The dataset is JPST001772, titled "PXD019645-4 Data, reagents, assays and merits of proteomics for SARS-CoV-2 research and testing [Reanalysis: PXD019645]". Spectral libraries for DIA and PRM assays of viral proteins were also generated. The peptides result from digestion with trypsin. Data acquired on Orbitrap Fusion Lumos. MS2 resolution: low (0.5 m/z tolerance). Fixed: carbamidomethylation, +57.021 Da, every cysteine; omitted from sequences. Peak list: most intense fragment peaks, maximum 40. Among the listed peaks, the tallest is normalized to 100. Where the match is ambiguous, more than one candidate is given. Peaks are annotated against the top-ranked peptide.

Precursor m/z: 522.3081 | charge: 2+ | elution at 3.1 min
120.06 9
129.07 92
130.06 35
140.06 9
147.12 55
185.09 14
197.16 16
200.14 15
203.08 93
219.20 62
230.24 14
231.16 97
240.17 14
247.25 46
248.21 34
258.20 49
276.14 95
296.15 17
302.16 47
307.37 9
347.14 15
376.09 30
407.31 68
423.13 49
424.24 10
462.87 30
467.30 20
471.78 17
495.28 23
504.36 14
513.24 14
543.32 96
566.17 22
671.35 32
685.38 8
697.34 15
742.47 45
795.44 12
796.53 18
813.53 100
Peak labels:
y1-H2O: 129.07
y1: 147.12
a2: 203.08
y2-H2O: 230.24
b2: 231.16
y2: 248.21
b3: 302.16
y3: 347.14
y8²⁺: 407.31
y9²⁺: 471.78
parent-H2O²⁺: 513.24
y5: 543.32
y6: 671.35
b7: 697.34
y7: 742.47
b8 or y8-NH3: 796.53
y8: 813.53
Leading candidate: TEAAKPVVTK
Estimated confidence: secure, 99%
Modified residues: none | Calculated mass: 1042.6023 Da | Precursor error: -0.6 ppm | Matched intensity: 58% | Bond coverage: 8 of 9 | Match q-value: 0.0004 | Observed mass: 1042.602 Da | Order taken from the database: P6-V7